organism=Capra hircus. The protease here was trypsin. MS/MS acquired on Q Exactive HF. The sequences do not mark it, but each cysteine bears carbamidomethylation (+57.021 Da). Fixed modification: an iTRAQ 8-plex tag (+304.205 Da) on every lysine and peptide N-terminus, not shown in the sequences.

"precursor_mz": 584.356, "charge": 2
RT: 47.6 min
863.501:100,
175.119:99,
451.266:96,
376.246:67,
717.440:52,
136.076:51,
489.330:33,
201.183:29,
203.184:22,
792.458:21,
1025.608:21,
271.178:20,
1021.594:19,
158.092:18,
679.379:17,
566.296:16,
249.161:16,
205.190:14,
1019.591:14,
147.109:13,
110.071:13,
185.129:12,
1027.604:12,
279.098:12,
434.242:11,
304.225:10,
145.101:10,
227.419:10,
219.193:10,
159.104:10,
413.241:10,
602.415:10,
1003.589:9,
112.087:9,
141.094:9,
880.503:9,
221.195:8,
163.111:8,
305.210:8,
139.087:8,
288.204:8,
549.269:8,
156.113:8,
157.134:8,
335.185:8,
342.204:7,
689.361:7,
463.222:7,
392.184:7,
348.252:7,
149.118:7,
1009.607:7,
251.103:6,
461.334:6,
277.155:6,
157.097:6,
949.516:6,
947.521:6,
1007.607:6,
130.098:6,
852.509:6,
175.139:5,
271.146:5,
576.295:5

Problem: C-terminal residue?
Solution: Arginine, R.

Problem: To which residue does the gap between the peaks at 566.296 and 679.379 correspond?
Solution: The interval measures 113.083 and matches leucine or isoleucine (L/I), residue mass 113.084.

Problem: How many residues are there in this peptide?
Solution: It has 7 residues.

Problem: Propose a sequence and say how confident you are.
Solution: ALIDYLR
Conf.: 0.99

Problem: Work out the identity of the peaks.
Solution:
175.119: y1+ +R
288.204: y2+ +L
451.266: y3+ +Y
566.296: y4+ +D
679.379: y5+ +I
792.458: y6+ +L
376.246: b1+ +A
489.330: b2+ +L
602.415: b3+ +I
717.440: b4+ +D
880.503: b5+ +Y
158.092: y1-NH3+
271.178: y2-NH3+
434.242: y3-NH3+
549.269: y4-NH3+
348.252: a1+
461.334: a2+
852.509: a5+
249.161: int YL-CO
251.103: int DY-CO
277.155: int YL
279.098: int DY
112.087: Imm-R-NH3
136.076: Imm-Y
305.210: cleaved tag

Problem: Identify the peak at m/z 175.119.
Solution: That's y1+ at m/z 175.119, in other words the last residue (R), charge 1+.